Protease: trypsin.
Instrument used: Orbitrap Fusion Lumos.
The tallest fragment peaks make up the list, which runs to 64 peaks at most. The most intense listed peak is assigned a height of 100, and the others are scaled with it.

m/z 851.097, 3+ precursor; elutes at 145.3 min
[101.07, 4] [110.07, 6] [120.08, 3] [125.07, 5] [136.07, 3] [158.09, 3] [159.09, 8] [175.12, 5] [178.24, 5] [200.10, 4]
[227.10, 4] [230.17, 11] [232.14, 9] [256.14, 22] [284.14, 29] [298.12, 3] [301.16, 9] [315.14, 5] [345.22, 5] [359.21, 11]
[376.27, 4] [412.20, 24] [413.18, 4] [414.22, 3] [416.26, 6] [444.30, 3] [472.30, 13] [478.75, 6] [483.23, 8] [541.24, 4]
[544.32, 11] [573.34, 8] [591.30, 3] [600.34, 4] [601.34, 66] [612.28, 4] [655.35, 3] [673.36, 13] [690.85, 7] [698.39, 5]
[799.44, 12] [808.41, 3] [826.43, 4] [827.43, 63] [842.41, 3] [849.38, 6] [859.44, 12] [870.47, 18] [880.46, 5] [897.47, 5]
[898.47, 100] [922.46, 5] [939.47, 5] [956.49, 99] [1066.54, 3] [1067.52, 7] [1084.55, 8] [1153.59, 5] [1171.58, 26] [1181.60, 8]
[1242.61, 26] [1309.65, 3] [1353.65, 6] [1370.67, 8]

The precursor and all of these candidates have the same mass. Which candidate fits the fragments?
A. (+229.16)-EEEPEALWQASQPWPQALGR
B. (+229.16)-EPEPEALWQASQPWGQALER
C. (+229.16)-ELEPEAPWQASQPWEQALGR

C, peptide (+229.16)-ELEPEAPWQASQPWEQALGR. Tally of matched b and y ions: 6 for A, 12 for B and 21 for C.

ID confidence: very high
Fragment assignments: 101.07 (imm. Q) | 158.09 (y1-NH3) | 159.09 (imm. W) | 175.12 (y1) | 200.10 (internal QA) | 227.10 (internal EP) | 230.17 (tag ion) | 232.14 (y2) | 256.14 (internal PW-CO) | 284.14 (internal PW) | 315.14 (internal WQ) | 345.22 (y3) | 359.21 (b1) | 412.20 (internal PWQ) | 413.18 (internal PWE) | 416.26 (y4) | 444.30 (a2) | 472.30 (b2) | 478.75 (y8(2+)) | 483.23 (internal APWQ) | 541.24 (internal QPWE) | 544.32 (y5) | 573.34 (a3) | 601.34 (b3) | 612.28 (internal PWEQA) | 655.35 (y6-H2O) | 673.36 (y6) | 698.39 (b4) | 799.44 (a5) | 827.43 (b5) | 842.41 (y7-NH3) | 859.44 (y7) | 870.47 (a6) | 880.46 (b6-H2O) | 898.47 (b6) | 939.47 (y8-NH3) | 956.49 (y8) | 1066.54 (y9-H2O) | 1067.52 (y9-NH3) | 1084.55 (y9) | 1171.58 (y10) | 1181.60 (b8) | 1242.61 (y11) | 1309.65 (b9) | 1353.65 (y12-NH3) | 1370.67 (y12)